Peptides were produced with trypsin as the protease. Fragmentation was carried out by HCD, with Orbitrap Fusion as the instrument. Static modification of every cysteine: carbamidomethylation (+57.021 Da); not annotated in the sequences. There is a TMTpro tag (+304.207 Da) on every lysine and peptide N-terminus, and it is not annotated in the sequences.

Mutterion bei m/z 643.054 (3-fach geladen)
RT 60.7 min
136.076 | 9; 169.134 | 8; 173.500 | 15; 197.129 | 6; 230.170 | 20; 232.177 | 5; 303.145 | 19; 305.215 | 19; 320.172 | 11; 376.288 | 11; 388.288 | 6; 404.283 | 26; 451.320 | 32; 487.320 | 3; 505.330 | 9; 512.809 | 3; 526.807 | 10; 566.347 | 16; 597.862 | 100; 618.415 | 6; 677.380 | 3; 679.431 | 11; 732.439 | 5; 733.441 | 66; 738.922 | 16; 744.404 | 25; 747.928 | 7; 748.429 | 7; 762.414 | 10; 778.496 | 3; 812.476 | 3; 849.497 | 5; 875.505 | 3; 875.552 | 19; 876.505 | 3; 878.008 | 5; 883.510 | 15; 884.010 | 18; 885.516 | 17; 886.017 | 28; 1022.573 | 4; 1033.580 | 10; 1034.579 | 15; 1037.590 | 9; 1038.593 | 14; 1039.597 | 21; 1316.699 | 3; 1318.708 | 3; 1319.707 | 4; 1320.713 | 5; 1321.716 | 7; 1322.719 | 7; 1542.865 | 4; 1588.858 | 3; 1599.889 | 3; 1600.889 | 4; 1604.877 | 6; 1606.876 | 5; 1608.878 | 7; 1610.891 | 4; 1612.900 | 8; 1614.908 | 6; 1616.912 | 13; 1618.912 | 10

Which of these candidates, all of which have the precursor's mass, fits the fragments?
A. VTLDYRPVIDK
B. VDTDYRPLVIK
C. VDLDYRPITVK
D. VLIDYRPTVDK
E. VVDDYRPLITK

Choice A, VTLDYRPVIDK. b and y ions matched: 12 for A, 3 for B, 3 for C, 4 for D and 3 for E.

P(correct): 0.99
Fragment matches: [(597.86, "y7++"), (733.44, "b4"), (451.32, "y1"), (404.28, "b1"), (305.22, "intact tag"), (875.55, "y5"), (738.92, "b10++"), (566.35, "y2"), (679.43, "y3"), (320.17, "YR internal"), (376.29, "a1"), (526.81, "b6++"), (136.08, "immonium Y"), (505.33, "b2"), (169.13, "PV-CO internal"), (197.13, "PV internal"), (618.42, "b3"), (778.50, "y4"), (487.32, "b2-H2O")]